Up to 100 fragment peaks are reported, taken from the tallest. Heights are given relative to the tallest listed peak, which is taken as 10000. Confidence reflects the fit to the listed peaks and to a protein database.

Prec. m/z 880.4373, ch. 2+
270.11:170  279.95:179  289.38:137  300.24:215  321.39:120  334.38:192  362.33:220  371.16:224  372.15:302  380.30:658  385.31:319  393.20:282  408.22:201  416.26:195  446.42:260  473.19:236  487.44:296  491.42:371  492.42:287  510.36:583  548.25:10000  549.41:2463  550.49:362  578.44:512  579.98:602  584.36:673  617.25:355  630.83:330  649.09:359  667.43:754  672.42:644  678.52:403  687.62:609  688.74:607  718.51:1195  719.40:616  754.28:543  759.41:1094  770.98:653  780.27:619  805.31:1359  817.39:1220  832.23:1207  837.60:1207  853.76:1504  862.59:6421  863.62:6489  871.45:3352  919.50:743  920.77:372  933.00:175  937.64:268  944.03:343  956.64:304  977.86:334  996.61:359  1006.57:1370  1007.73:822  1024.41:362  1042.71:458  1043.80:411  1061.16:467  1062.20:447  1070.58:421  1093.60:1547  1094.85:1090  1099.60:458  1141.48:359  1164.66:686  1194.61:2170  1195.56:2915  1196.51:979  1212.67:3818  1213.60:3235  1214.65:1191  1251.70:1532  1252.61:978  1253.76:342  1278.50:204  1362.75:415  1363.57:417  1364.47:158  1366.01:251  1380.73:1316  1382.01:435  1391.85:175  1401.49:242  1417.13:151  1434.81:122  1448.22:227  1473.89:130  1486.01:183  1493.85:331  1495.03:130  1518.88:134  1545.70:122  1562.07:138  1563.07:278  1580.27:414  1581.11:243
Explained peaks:
548.25	y5
549.41	y5 isotope
578.44	b5-H2O
667.43	b6
718.51	y7
719.40	y7 isotope
754.28	b7
871.45	precursor-H2O++
919.50	y9
1006.57	y10
1007.73	y10 isotope
1024.41	b10-H2O
1093.60	y11
1099.60	b11
1164.66	y12
1194.61	b12-H2O
1195.56	b12-NH3
1196.51	b12-NH3 isotope
1212.67	b12
1213.60	b12 isotope
1251.70	y13
1252.61	y13 isotope
1380.73	y14 or b14
1493.85	y15
1495.03	y15 isotope
Peptide: EHLESASSNSGIPAAQR(+6)
Estimated probability: 99%
Modified residues: a heavy SILAC label on R17 | Theoretical neutral mass: 1758.8592 Da | Matched intensity: 49% | Backbone bonds with an ion: 9 of 16 | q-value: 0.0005

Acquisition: The biological material was derived from Homo sapiens. Recorded for this sample: strain: Flp-In T-REx 293; material: cells; time: 3 h induction. Protease for the digest: trypsin. Acquisition was done on LTQ Orbitrap Elite. The fragment scans are low resolution (about ±0.5 m/z).